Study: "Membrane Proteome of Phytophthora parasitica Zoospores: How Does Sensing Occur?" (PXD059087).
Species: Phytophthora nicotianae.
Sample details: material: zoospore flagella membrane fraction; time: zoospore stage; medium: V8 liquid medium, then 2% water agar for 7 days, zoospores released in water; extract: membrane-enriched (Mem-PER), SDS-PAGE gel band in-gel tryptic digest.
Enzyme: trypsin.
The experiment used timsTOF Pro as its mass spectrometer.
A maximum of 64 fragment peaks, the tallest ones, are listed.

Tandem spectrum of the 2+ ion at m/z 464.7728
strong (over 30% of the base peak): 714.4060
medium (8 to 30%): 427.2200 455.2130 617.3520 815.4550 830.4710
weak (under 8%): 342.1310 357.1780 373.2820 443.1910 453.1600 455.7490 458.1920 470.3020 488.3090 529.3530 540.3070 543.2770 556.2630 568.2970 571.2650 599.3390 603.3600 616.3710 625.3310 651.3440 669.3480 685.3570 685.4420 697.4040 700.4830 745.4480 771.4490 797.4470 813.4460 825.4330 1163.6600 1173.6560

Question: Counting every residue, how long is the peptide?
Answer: 8 residues long.

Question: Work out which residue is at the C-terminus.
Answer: K, that is, lysine.

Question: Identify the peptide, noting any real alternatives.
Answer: ITPEDILK - high

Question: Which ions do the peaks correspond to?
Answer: 342.1310 internal PED | 373.2820 y_3 | 455.2130 internal PEDI | 470.3020 y_4-18 | 488.3090 y_4 | 556.2630 b_5 | 568.2970 internal PEDIL | 599.3390 y_5-18 | 617.3520 y_5 | 669.3480 b_6 | 714.4060 y_6 | 797.4470 y_7-18 | 815.4550 y_7

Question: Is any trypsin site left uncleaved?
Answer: There are none.